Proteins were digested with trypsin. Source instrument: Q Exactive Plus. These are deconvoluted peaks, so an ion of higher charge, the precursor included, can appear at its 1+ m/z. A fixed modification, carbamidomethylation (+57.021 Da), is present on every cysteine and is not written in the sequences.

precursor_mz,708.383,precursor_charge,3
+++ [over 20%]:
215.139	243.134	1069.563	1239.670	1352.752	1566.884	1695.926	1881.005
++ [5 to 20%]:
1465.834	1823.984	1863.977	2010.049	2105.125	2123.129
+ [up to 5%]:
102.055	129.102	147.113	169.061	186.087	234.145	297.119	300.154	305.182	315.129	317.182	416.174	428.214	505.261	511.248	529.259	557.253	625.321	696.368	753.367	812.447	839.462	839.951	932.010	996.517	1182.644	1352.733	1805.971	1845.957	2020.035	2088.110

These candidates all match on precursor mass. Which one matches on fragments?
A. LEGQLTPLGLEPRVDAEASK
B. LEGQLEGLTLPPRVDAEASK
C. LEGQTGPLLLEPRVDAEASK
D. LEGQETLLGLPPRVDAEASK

It is D, LEGQETLLGLPPRVDAEASK. Matched b and y ion counts: 11 for A, 13 for B, 12 for C and 18 for D.

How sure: firm
Peak annotations:
y_1 147.113
y_2 234.145
y_3 305.182
y_5 505.261
y_10 1069.563
y_11 1182.644
y_12 1239.670
y_13 1352.752
y_14 1465.834
y_15 1566.884
y_16 1695.926
y_17 1823.984
y_18 1881.005
y_19 2010.049
b_2 243.134
b_3 300.154
b_4 428.214
b_5 557.253
y_1-H2O 129.102
y_16-H2O 2+ 839.462
y_16-NH3 2+ 839.951
y_17-H2O 1805.971
y_18-NH3 1863.977
y_18-H2O 2+ 932.010
y_19-H2O 2+ 996.517
a_2 215.139
a_5 529.259
prec 2123.129
int GQ 186.087
int EGQ-H2O 297.119
int EGQ 315.129
int GQET 416.174
Imm-E 102.055